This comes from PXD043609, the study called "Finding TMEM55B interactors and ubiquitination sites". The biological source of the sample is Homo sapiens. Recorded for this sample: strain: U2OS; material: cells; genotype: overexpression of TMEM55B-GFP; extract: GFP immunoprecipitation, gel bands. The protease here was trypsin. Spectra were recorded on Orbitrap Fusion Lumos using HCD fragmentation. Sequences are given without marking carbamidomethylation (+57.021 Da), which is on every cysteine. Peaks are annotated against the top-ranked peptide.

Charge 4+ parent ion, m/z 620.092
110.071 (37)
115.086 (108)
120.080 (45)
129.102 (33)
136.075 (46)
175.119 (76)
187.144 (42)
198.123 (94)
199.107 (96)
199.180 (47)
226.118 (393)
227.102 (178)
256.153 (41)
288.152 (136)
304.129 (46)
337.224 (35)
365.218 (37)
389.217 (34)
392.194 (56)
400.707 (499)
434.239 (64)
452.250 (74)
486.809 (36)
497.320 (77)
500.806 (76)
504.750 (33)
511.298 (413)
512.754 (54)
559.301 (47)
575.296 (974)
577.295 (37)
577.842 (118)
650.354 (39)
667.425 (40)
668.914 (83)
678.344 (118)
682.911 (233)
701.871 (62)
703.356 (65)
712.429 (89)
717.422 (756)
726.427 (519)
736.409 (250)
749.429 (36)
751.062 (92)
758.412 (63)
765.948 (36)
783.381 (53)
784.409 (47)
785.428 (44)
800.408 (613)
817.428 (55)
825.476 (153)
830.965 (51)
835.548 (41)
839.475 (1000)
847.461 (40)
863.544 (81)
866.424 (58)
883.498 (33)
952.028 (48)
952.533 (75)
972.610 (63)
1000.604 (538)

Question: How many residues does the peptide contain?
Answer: It has 23 residues.

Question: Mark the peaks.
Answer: {"immonium H": 110.071, "y1": 175.119, "int PQ-CO": 198.123, "int PE-CO": 199.107, "int PQ": 226.118, "int PE": 227.102, "y5-CH4SO²⁺": 256.153, "y5²⁺": 288.152, "int PGPL": 365.218, "y7-NH3²⁺": 392.194, "y7²⁺": 400.707, "int PGPLS": 452.250, "b4": 497.320, "b9²⁺": 500.806, "y9-H2O²⁺": 504.750, "y5-CH4SO": 511.298, "y5": 575.296, "b11²⁺": 577.842, "b6": 667.425, "b13²⁺": 682.911, "y6": 703.356, "b14-H2O²⁺": 717.422, "b14²⁺": 726.427, "y7-CH4SO": 736.409, "b15-H2O²⁺": 765.948, "y7-NH3": 783.381, "y7": 800.408, "b16-NH3²⁺": 830.965, "a8": 835.548, "b16²⁺": 839.475, "b8": 863.544, "b18²⁺": 952.028, "b18²⁺+i": 952.533, "a9": 972.610, "b9": 1000.604}

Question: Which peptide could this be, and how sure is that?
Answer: RIINLGPVHPGPLSPEPQPM[+15.9949]GVR
Posterior probability: 0.99
Could also be: -

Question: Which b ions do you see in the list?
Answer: b4, b6, b8, b9, b11, b13, b14, b16 and b18.

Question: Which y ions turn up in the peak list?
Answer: y1, y5, y6 and y7.

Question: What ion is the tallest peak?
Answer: m/z: 839.475 | Ion: b16²⁺ | Description: the first 16 residues (RIINLGPVHPGPLSPE), charge 2+

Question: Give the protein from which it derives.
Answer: Type 1 phosphatidylinositol 4,5-bisphosphate 4-phosphatase (PIP4P1, Q86T03), residues 149 to 171.